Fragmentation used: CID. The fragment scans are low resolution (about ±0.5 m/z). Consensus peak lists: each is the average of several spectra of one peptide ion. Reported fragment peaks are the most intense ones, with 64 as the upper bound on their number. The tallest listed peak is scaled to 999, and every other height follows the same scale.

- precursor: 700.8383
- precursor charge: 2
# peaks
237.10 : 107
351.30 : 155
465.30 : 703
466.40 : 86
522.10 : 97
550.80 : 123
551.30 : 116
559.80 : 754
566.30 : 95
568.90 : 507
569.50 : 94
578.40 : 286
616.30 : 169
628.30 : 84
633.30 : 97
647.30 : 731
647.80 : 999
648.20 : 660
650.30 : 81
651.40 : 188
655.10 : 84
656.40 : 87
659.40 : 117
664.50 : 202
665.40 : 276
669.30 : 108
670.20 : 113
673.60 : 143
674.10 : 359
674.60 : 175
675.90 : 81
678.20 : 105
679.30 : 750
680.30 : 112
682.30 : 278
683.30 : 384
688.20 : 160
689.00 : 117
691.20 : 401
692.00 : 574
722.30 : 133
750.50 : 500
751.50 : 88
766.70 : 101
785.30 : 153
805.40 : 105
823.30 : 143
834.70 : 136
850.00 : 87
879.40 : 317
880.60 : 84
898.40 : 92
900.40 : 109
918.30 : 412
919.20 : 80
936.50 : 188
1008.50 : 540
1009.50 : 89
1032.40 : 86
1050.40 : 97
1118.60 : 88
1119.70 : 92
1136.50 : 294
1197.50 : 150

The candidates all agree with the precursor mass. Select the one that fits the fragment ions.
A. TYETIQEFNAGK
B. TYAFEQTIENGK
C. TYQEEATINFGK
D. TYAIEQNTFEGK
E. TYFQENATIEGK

Candidate C: TYQEEATINFGK. How many b and y ions does each candidate match? 5 for A, 5 for B, 17 for C, 6 for D and 5 for E.

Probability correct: 99%
Explained peaks:
mz,ion
237.10,a2
351.30,y3
465.30,y4
466.40,y4 isotope
568.90,y10++
578.40,y5
633.30,b5-H2O
651.40,b5
679.30,y6
680.30,y6 isotope
692.00,parent-H2O++
722.30,b6
750.50,y7
751.50,y7 isotope
805.40,b7-H2O
823.30,b7
879.40,y8
880.60,y8 isotope
936.50,b8
1008.50,y9
1009.50,y9 isotope
1050.40,b9
1118.60,y10-H2O
1136.50,y10
1197.50,b10